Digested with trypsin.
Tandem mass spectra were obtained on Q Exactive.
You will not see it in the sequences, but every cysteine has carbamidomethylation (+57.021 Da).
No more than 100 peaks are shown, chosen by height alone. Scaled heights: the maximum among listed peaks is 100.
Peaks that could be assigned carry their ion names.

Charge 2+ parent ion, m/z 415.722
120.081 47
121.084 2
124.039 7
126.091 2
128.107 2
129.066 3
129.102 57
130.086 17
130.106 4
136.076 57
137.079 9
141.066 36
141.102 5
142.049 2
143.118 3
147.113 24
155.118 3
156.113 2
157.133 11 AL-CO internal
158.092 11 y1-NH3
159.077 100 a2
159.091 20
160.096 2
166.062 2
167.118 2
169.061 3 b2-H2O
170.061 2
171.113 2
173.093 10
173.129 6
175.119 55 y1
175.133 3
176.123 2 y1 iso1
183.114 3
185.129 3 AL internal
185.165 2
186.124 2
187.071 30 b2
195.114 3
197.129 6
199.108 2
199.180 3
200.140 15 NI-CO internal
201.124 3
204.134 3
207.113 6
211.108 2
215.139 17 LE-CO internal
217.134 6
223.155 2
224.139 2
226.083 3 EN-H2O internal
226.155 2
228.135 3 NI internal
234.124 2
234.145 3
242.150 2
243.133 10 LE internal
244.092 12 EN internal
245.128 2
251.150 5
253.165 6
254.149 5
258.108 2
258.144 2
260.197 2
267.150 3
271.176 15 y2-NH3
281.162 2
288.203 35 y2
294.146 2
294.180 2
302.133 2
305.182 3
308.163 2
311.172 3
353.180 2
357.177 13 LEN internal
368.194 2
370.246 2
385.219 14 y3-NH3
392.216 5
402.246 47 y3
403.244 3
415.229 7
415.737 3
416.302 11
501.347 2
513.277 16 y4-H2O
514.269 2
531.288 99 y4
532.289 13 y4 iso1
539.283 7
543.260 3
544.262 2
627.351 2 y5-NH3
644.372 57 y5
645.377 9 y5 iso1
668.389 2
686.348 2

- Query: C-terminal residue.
  R, that is, arginine.

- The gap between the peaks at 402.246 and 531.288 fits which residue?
  Measured gap 129.042 versus residue mass 129.043: a match to glutamate (E).

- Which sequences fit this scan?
  DALENIR
Conf.: fairly high, 95%

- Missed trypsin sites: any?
  Count: 0.

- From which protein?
  YicC family protein (TDE_1086, Q73NR6), residues 275 to 281.

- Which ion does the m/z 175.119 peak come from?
  The ion y1 gives the peak at m/z 175.119; it corresponds to the last residue (R), charge 1+.

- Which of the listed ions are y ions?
  y1, y2, y3, y4 and y5.